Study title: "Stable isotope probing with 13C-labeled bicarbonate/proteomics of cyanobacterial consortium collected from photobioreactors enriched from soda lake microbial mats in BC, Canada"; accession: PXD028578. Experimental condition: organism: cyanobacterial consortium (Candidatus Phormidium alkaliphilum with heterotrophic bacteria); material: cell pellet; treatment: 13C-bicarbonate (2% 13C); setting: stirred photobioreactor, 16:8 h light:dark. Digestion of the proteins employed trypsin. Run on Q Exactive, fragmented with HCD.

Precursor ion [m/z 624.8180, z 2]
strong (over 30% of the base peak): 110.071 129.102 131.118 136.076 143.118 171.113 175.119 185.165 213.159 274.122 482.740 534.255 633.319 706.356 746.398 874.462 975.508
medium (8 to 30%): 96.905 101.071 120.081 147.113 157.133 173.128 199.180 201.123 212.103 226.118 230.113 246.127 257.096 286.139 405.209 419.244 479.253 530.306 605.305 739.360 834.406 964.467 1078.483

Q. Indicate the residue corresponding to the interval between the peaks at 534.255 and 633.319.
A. gap=99.064; residue=valine (V); residue mass=99.068

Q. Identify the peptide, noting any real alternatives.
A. LC(+57.02)TQIVETER
Conf.: 0.99

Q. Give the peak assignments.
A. [(101.071, "imm Q"), (175.119, "y1"), (246.127, "a2"), (274.122, "b2"), (405.209, "y3"), (479.253, "y8-H2O++"), (534.255, "y4"), (633.319, "y5"), (746.398, "y6"), (874.462, "y7"), (975.508, "y8")]

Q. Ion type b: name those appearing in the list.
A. b2.